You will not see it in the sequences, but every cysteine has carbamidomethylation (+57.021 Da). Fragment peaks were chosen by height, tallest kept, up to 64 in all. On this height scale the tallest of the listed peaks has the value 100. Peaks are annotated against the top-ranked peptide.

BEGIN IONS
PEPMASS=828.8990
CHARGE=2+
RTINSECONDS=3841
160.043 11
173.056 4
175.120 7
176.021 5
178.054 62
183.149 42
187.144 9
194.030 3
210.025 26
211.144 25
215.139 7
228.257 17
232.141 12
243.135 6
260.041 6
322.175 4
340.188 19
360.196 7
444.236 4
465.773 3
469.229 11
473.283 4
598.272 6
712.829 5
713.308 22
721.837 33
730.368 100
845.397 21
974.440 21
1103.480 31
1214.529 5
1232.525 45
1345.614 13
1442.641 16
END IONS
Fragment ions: 175.120 -> y_1, 183.149 -> internal PL-CO, 187.144 -> a_2, 211.144 -> internal PL, 215.139 -> b_2, 232.141 -> y_2, 243.135 -> internal LE, 322.175 -> internal PLE-H2O, 340.188 -> internal PLE, 360.196 -> y_3, 469.229 -> internal PLEE, 473.283 -> y_4, 598.272 -> internal PLEEE, 712.829 -> y_12-H2O 2+, 721.837 -> y_12 2+, 730.368 -> y_6, 845.397 -> y_7, 974.440 -> y_8, 1103.480 -> y_9, 1214.529 -> y_10-H2O, 1232.525 -> y_10, 1345.614 -> y_11, 1442.641 -> y_12
Sequence: ITPLEEEDPCIQGR
Est. probability: 99%
Chemical formula: C69H113N19O26S; Theoretical neutral mass: 1655.7825 Da; Error: +0.6 ppm; Backbone bonds with an ion: 11 of 13; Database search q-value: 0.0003; Order taken from the database: I1-T2, P9-C10

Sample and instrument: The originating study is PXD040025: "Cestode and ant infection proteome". Derived from Temnothorax nylanderi. Cleavage enzyme: trypsin. Tandem mass spectra were obtained on Q Exactive HF by means of HCD fragmentation.